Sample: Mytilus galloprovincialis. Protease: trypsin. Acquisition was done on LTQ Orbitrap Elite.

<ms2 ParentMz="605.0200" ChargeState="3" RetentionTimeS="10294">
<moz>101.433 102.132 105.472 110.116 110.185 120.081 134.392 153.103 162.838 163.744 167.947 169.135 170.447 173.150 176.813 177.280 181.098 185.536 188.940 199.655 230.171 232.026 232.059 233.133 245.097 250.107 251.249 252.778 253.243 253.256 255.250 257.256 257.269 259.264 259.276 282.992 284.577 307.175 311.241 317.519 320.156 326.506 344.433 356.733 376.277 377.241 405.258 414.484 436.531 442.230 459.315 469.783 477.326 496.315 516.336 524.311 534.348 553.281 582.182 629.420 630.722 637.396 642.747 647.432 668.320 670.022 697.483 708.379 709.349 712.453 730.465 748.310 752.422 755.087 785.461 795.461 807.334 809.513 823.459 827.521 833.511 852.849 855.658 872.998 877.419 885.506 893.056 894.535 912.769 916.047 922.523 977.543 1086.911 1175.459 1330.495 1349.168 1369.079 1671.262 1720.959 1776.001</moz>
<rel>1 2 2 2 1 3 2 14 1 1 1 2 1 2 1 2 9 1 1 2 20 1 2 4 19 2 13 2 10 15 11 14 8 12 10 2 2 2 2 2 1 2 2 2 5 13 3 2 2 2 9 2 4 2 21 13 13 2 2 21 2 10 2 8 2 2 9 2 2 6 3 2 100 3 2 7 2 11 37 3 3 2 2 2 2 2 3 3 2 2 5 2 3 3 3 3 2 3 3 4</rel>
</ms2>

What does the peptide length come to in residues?
The peptide has 12 residues.

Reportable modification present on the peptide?
Modified: yes (a TMT 6/10/11-plex tag on the N-terminus, oxidation on M8 and a TMT 6/10/11-plex tag on K12).

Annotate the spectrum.
120.081 is imm(F), 230.171 is cleaved tag, 245.097 is int(PM[Oxidation]), 376.277 is y1, 377.241 is b1, 459.315 is y2-H2O, 477.326 is y2, 496.315 is a2, 516.336 is y3-H2O, 524.311 is b2, 534.348 is y3, 629.420 is y4-H2O, 637.396 is b3, 647.432 is y4, 730.465 is y5-CH4SO, 752.422 is b4, 795.461 is a5, 823.459 is b5, 827.521 is y6-CH4SO, 894.535 is a6, 922.523 is b6

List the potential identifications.
1. [TMT6plex]-FFLDAVPM[Oxidation]LGTK[TMT6plex] (99%)

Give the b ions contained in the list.
b1, b2, b3, b4, b5 and b6.